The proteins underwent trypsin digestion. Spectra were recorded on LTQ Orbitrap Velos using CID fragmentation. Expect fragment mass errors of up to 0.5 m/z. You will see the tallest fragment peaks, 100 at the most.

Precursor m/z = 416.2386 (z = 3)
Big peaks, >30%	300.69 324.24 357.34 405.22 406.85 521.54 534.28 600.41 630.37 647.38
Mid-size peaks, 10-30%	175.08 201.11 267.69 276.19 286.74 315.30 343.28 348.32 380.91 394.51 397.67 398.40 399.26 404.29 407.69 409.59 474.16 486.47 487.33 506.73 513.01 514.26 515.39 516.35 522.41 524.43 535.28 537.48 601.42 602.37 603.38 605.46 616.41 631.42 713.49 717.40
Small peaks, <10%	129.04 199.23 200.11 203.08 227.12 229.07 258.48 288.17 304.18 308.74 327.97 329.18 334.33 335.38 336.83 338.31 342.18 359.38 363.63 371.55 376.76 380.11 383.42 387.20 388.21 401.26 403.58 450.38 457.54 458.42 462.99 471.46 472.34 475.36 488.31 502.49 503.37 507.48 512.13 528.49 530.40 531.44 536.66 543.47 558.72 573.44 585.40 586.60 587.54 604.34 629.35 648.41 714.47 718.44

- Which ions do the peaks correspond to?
  y4 534.28; b7++ 357.34; y5++ 324.24; b6 600.41; y3 405.22; b6++ 300.69; y5 647.38; b5 487.33; y6++ 380.91; y1 175.08; y4 13C 535.28; b7 713.49; b9++ 486.47; b6 13C 601.42; y2 276.19; y9++ 524.43; b4 388.21; y5 13C 648.41; b7 13C 714.47; b5 13C 488.31

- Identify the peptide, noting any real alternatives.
  1. AKTSVLLEETR [99%]

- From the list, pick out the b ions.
  b4, b5, b6, b7 and b9.